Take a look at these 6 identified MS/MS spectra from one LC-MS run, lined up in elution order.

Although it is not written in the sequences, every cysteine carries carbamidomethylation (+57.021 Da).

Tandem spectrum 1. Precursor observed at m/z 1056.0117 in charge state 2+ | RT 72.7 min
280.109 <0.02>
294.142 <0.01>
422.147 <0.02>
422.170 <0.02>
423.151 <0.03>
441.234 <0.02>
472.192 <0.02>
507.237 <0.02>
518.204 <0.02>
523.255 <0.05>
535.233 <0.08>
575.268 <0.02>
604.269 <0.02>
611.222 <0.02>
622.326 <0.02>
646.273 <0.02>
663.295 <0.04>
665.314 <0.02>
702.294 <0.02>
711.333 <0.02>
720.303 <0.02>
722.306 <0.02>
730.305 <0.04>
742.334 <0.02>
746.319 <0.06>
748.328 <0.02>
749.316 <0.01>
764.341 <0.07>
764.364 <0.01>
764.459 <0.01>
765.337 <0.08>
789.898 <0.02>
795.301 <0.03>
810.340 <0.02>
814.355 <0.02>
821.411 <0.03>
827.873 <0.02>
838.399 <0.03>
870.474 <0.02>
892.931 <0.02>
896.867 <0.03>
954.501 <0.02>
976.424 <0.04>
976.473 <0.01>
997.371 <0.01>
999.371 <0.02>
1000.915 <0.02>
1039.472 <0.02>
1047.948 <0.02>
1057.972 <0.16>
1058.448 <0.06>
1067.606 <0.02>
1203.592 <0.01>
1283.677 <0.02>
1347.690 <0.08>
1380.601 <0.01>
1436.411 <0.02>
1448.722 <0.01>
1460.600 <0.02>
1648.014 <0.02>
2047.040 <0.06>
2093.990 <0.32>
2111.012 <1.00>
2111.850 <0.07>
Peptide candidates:
* CFNIQTPLVEAESVQTM[+15.9949]K, 90%
Molecular formula: C90H147N23O31S2; Precursor error: +0.6 ppm; Matched intensity: 49%; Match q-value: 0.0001
Assignments: y4 = 523.255, y5 = 622.326, y7 = 838.399, y12 = 1347.690, y13 = 1448.722, b3 = 422.147, b4 = 535.233, b5 = 663.295, b6 = 764.341, b4-NH3 = 518.204, b5-NH3 = 646.273, b6-H2O = 746.319, a2 = 280.109, a4 = 507.237, parent = 2111.012

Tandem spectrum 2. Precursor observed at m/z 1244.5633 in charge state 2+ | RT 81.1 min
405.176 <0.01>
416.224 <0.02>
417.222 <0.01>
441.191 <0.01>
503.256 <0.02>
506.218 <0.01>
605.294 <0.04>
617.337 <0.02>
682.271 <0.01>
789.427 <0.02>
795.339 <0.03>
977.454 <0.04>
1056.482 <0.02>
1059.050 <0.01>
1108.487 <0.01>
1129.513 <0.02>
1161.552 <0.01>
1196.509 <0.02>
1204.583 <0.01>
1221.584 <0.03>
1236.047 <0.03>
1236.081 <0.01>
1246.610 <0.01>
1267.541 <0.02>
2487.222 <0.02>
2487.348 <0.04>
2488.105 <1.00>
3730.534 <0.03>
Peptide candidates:
* TEFQVGSDIMLACLESGM[+15.9949]SPSGR, 90%
Molecular formula: C102H166N28O38S3; Precursor error: +1.6 ppm; Matched intensity: 82%; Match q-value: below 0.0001
Assignments: y4 = 416.224, y5 = 503.256, y11 = 1196.509, y12 = 1267.541, y21^2 = 1129.513, b4 = 506.218, b5 = 605.294, b9 = 977.454, b10 = 1108.487, b11 = 1221.584, parent-NH3^2 = 1236.047, parent = 2488.105

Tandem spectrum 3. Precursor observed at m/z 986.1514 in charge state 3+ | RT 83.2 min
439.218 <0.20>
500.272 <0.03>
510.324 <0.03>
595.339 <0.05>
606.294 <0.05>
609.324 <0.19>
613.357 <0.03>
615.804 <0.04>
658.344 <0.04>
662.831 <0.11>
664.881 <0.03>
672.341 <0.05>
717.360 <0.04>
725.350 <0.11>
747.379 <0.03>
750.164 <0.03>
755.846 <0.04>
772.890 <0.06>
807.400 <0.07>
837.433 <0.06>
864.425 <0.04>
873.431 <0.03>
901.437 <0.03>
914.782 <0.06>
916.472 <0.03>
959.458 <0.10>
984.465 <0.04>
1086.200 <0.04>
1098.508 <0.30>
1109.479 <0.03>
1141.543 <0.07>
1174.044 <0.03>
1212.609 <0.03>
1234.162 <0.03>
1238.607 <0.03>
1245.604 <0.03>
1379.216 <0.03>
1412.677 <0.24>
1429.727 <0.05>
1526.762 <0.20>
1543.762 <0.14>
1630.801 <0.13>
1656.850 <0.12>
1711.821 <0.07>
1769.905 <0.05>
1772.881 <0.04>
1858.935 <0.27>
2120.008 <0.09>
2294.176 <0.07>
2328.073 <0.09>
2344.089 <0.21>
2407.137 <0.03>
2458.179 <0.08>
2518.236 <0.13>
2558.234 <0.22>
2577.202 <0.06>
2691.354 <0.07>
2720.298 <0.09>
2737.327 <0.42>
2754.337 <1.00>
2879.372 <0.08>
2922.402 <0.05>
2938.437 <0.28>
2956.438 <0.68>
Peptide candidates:
* TTPVTIGYHCLSTLSNLNM[+15.9949]LDGIYEK, 90%
Molecular formula: C129H206N32O43S2; Precursor error: -1.2 ppm; Matched intensity: 64%; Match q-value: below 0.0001
Assignments: y3 = 439.218, y5 = 609.324, y7 = 837.433, y8 = 984.465, y9 = 1098.508, y10^2 = 606.294, y12 = 1412.677, y20 = 2344.089, y22 = 2558.234, y24 = 2754.337, b5 = 500.272, b6 = 613.357, b14^2 = 772.890, b16^2 = 873.431, b17 = 1858.935, b19 = 2120.008, b23 = 2518.236, y24-NH3 = 2737.327, b6-H2O = 595.339, b14-H2O = 1526.762, b15-H2O^2 = 807.400, b16-H2O^2 = 864.425, parent = 2956.438

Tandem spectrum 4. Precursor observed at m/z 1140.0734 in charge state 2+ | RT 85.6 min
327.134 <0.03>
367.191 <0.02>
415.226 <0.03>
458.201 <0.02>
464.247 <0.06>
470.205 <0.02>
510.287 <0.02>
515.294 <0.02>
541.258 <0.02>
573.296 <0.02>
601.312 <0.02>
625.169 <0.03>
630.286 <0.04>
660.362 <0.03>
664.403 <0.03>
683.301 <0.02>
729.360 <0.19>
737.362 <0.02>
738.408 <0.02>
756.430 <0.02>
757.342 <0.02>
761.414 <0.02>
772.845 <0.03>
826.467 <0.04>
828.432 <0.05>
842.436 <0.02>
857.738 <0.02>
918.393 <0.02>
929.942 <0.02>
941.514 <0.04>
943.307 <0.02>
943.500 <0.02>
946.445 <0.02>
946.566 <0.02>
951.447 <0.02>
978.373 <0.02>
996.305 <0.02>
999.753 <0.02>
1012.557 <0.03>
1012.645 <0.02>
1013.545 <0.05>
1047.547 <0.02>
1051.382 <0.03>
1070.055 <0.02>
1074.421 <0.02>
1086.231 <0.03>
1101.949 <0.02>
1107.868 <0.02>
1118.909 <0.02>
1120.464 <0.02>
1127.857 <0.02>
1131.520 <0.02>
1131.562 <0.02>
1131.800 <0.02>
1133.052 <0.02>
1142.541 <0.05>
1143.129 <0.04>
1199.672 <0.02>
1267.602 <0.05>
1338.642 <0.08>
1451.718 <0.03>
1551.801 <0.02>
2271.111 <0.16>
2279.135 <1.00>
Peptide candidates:
* WVDTQVVLAMPYDTPVPGYK, 90%
Molecular formula: C107H159N23O30S; Precursor error: -0.9 ppm; Matched intensity: 56%; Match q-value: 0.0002
Assignments: y3 = 367.191, y4 = 464.247, y6 = 660.362, y7 = 761.414, y11 = 1267.602, y12 = 1338.642, y13 = 1451.718, b5 = 630.286, b6 = 729.360, b7 = 828.432, b8 = 941.514, b9 = 1012.557, parent-NH3^2 = 1131.562, parent = 2279.135

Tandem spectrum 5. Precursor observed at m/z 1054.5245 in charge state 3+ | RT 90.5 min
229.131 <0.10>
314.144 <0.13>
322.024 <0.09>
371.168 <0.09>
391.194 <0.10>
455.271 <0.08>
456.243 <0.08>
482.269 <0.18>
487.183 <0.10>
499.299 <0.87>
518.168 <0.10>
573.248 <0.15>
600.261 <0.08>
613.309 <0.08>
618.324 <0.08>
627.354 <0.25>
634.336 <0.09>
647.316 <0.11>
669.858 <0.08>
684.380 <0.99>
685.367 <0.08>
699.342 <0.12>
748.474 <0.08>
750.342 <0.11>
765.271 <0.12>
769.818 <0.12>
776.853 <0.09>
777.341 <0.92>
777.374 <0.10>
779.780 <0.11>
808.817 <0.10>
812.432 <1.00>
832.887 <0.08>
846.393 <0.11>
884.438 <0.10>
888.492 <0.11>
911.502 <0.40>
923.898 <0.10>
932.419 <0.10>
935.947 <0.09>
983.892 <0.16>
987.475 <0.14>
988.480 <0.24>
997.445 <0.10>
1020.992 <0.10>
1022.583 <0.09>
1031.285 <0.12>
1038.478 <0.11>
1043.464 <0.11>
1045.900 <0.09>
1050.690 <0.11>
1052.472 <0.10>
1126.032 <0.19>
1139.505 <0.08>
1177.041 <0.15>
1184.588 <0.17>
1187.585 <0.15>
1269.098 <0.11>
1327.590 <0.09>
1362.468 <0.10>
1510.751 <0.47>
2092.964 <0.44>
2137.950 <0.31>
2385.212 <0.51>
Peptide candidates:
* VGSEAEGFPLTVSDYVGDAGDALVQGQPNLR, 90%
Molecular formula: C137H213N37O49; Precursor error: +6.4 ppm; Matched intensity: 57%; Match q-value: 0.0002
Assignments: y4 = 499.299, y5 = 627.354, y6 = 684.380, y7 = 812.432, y8 = 911.502, y12^2 = 634.336, y13^2 = 669.858, y15 = 1510.751, y23 = 2385.212, b6 = 573.248, b8 = 777.341, b10 = 987.475, b12 = 1187.585, b22 = 2137.950, y4-NH3 = 482.269, y18-NH3^2 = 935.947, y23-NH3^2 = 1184.588, internal QGQ = 314.144

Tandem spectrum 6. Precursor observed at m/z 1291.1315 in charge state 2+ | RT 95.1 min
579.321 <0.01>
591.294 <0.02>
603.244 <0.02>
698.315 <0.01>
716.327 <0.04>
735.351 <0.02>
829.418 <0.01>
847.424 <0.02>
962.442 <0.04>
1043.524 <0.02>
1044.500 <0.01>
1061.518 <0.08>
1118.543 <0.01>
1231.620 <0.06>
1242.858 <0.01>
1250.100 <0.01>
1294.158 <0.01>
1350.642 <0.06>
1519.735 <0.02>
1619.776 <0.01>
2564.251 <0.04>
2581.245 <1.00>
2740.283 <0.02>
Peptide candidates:
* TDATMTILDVGLPTGFEVEESDLK, 90%
Molecular formula: C112H181N25O42S; Precursor error: -1.2 ppm; Matched intensity: 88%; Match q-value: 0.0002
Assignments: y5 = 591.294, y12 = 1350.642, b8 = 847.424, b9 = 962.442, b10 = 1061.518, b11 = 1118.543, b12 = 1231.620, b6-H2O = 603.244, b7-H2O = 716.327, b8-H2O = 829.418, b10-H2O = 1043.524, parent = 2581.245

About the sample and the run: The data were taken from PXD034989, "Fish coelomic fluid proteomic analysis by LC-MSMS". Protease: trypsin. Mass spectrometer: timsTOF Pro.